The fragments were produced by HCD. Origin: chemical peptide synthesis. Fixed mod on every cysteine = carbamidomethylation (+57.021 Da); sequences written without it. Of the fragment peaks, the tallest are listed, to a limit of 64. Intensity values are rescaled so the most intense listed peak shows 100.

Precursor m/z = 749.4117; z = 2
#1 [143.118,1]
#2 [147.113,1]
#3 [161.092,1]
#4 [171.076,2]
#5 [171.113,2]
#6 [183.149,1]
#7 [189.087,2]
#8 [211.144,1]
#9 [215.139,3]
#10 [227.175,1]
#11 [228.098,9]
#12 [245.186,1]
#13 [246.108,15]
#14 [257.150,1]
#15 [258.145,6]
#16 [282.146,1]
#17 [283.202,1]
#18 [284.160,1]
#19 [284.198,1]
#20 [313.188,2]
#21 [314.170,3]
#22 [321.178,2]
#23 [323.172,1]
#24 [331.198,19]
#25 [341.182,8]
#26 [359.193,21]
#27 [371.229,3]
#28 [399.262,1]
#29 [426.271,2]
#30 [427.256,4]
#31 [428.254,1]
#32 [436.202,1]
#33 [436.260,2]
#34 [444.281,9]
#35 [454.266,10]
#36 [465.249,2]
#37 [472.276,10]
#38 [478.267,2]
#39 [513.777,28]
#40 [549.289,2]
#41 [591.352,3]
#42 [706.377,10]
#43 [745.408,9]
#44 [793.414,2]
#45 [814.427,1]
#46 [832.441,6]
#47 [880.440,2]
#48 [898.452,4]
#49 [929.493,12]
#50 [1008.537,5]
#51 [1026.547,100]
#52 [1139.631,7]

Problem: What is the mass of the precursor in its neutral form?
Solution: That works out to 1496.809 Da: (m/z − 1.00728) × 2.

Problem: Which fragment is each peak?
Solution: y1 +K at 147.11 | y3 +SS at 321.18 | y4 +D at 436.20 | y5 +L at 549.29 | y7 +PV at 745.41 | y8 +S at 832.44 | y9 +P at 929.49 | y9(2+) at 465.25 | y10 +P at 1026.55 | y10(2+) at 513.78 | y11 +L at 1139.63 | b2 +TS at 189.09 | b3 +G at 246.11 | b4 +L at 359.19 | b5 +L at 472.28 | y8-H2O at 814.43 | y10-H2O at 1008.54 | b2-H2O at 171.08 | b3-H2O at 228.10 | b4-H2O at 341.18 | b5-H2O at 454.27 | a2 at 161.09 | a4 at 331.20 | a5 at 444.28 | internal GL-CO at 143.12 | internal GL at 171.11 | internal LP-CO at 183.15 | internal LP at 211.14 | internal LL at 227.18 | internal SGL at 258.15 | internal PPS at 282.15 | internal SPV at 284.16 | internal GLL at 284.20 | internal SGLL at 371.23 | internal PPSPV at 478.27 | internal PPSPVL at 591.35

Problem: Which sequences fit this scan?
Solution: {"TSGLLPPSPVLDSSK": "almost certain"}

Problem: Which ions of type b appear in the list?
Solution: b2, b3, b4 and b5.

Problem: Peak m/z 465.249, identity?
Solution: m/z 465.249 = y9(2+); the last 9 residues (PSPVLDSSK), charge 2+.

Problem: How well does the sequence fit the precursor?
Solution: The theoretical value, m/z 749.4116, yields a relative error of +0.1 ppm.